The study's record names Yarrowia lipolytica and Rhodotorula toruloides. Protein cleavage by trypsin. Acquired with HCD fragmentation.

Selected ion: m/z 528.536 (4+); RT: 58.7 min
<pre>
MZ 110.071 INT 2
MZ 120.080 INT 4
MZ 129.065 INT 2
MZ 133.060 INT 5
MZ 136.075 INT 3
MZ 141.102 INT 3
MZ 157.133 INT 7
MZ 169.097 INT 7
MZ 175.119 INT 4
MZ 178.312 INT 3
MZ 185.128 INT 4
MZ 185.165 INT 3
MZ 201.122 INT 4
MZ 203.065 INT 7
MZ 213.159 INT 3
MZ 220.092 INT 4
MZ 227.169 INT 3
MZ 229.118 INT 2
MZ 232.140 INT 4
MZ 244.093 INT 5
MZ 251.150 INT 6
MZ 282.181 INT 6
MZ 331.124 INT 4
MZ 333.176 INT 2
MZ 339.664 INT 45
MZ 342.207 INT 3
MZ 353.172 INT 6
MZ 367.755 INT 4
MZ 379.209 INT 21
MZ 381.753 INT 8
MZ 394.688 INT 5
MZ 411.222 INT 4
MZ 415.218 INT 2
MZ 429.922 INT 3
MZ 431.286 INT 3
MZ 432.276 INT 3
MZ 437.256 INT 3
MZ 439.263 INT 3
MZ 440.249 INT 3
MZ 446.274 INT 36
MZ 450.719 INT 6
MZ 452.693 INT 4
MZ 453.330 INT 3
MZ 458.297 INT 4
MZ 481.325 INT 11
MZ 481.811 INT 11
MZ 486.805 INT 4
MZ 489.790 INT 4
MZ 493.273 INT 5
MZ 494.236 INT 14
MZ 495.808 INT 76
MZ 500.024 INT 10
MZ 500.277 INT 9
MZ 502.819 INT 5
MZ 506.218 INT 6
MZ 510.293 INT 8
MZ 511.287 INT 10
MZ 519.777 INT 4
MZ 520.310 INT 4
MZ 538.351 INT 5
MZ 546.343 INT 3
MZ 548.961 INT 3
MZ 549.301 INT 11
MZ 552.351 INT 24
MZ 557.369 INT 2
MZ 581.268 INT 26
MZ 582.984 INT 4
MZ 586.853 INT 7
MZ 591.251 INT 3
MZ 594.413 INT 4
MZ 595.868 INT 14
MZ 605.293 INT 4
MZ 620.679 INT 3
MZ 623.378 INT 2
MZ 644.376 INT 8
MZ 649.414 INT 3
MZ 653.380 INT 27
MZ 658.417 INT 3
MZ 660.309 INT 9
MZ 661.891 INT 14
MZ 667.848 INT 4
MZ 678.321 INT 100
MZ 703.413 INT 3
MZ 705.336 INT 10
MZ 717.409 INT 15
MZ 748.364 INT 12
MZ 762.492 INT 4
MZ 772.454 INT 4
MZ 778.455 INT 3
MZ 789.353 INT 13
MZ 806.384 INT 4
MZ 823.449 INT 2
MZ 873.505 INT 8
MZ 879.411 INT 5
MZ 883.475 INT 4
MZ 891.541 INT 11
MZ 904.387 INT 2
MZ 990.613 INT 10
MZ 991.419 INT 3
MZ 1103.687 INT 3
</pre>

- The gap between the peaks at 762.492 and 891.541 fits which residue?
  gap=129.049; residue=glutamate (E); residue mass=129.043

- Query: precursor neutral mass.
  Mass (neutral) 2110.115 Da, computed as (m/z − 1.00728) × 4.

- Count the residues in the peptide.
  The peptide is 19 residues long.

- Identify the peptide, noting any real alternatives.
  RKPVPALEVLSDQPSDFGR
Match probability: 99%

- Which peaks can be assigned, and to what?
  678.321 y6 | 495.808 b9(2+) | 339.664 y6(2+) | 446.274 b8(2+) | 653.380 b12(2+) | 581.268 y5 | 552.351 b10(2+) | 379.209 y3 | 717.409 b13(2+) | 494.236 y4 | 595.868 b11(2+) | 789.353 y7-NH3 | 481.325 b4 | 891.541 b8 | 990.613 b9 | 660.309 y6-H2O | 644.376 b12-H2O(2+) | 381.753 b7(2+) | 510.293 internal PALEV | 203.065 internal SD | 169.097 internal PA | 157.133 internal AL-CO | 282.181 internal PAL | 394.688 y7-H2O(2+) | 244.093 internal DQ | 331.124 internal SDQ | 201.122 internal LS | 120.080 Imm-F | 232.140 y2 | 175.119 y1 | 486.805 b9-H2O(2+) | 411.222 internal PALE | 185.128 internal AL | 806.384 y7 | 762.492 b7 | 452.693 y8-NH3(2+) | 453.330 a4 | 649.414 b6 | 185.165 internal VL-CO | 141.102 internal PA-CO | 991.419 y9-NH3 | 213.159 internal VL | 1103.687 b10 | 904.387 y8-NH3 | 415.218 internal VLSD | 623.378 internal PALEVL | 229.118 internal EV

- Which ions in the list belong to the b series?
  b4, b6, b7, b8, b9, b10, b11, b12 and b13.

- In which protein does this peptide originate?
  BY PROTMAP: gi|472581720|gb|EMS19443.1| TBC domain protein, Rab GTPase activator [Rhodosporidium toruloides NP11] gi|647398316|emb|CDR42109.1| RHTO0S06e09934g1_1 [Rhodosporidium toruloides] (FGENESH: predicted gene_3.575, A0A0K3CBJ9, Rhodotorula toruloides), residues 180 to 198.

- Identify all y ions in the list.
  y1, y2, y3, y4, y5, y6 and y7.